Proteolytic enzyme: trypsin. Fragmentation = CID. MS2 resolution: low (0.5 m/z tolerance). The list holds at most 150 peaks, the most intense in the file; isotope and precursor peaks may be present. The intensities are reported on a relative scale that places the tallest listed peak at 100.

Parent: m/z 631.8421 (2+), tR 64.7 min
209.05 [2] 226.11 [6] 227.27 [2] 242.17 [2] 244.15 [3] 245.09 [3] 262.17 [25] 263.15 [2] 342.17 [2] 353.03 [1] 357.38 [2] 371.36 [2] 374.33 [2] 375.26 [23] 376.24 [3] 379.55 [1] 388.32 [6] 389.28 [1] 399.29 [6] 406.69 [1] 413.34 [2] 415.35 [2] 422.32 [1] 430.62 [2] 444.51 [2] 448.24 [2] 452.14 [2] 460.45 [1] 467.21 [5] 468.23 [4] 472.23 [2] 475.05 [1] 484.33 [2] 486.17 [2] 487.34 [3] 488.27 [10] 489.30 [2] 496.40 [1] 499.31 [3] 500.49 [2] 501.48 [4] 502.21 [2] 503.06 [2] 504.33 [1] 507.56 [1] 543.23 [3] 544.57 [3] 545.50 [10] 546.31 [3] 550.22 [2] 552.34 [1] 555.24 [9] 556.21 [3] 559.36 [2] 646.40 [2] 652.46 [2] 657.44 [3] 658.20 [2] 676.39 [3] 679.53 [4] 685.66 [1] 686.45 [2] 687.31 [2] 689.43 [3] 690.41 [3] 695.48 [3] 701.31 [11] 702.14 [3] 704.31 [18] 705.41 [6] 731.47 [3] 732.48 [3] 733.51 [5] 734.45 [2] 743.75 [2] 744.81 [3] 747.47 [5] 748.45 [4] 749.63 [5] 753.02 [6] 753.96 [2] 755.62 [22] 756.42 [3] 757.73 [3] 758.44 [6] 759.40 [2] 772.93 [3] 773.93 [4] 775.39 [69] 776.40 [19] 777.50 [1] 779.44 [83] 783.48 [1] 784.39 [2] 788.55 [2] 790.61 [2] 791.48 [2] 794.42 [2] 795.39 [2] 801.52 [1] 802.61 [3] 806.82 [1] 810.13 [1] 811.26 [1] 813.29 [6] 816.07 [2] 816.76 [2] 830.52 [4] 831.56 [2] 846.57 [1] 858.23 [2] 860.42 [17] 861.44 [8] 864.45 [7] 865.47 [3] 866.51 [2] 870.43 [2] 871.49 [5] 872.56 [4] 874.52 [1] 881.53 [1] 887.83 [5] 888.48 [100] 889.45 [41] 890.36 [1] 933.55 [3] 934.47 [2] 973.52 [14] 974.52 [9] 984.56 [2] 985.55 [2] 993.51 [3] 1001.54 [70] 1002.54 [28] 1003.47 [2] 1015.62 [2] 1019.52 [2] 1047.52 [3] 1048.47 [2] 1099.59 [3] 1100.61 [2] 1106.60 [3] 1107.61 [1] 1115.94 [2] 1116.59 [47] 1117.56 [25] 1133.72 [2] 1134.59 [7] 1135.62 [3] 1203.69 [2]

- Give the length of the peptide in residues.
  The peptide has 11 residues.

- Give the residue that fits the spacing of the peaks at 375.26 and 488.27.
  The difference is 113.01, which corresponds to leucine or isoleucine (L/I), residue mass 113.08.

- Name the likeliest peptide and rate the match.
  RIESSMAIIDK (99%)

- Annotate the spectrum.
  244.15,y2-H2O
245.09,y2-NH3
262.17,y2
375.26,y3
376.24,y3 13C
399.29,b3
488.27,y4
489.30,y4 13C
555.24,b5-H2O
559.36,y5
676.39,a6
704.31,b6
705.41,b6 13C
758.44,b7-NH3
775.39,b7
776.40,b7 13C
860.42,a8
864.45,y8
865.47,y8 13C
871.49,b8-NH3
888.48,b8
889.45,b8 13C
973.52,a9
984.56,b9-NH3
993.51,y9
1001.54,b9
1002.54,b9 13C
1099.59,b10-NH3
1100.61,b10-NH3 13C
1106.60,y10
1107.61,y10 13C
1116.59,b10
1117.56,b10 13C

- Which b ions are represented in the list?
  b3, b6, b7, b8, b9 and b10.

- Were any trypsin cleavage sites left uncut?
  1, located after R1.